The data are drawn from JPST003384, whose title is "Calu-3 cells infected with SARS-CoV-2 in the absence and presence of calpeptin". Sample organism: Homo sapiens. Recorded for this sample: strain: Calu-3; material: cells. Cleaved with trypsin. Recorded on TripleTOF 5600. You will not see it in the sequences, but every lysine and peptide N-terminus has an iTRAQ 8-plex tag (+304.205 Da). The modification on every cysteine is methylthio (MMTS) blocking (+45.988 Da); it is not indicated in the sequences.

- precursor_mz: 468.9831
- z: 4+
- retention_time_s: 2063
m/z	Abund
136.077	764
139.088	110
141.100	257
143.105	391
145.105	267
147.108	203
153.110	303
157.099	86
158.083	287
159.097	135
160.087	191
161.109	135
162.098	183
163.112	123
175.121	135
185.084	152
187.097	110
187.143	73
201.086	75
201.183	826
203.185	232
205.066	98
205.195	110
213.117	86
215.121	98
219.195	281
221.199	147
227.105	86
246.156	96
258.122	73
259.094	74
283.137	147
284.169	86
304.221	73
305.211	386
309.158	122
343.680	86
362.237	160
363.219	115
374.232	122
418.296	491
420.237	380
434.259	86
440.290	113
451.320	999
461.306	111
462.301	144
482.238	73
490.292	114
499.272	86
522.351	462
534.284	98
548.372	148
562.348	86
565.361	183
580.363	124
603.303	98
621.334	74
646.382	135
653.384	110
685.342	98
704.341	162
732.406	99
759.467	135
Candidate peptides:
1) DNSTMGYM[Oxidation]MAK (prob. 50%)
2) DNSTM[Oxidation]GYMMAK (prob. 35%)
3) DNSTMGYMM[Oxidation]AK (prob. 10%)
Precursor neutral mass: 1871.903 Da
Fragment assignments (first sequence):
m/z 136.077: Imm-Y
m/z 305.211: whole tag
m/z 420.237: b(1)
m/z 451.320: y(1)
m/z 482.238: y(5)^2
m/z 522.351: y(2)
m/z 534.284: b(2)
m/z 603.303: b(3)-H2O
m/z 653.384: y(3)
m/z 704.341: b(4)-H2O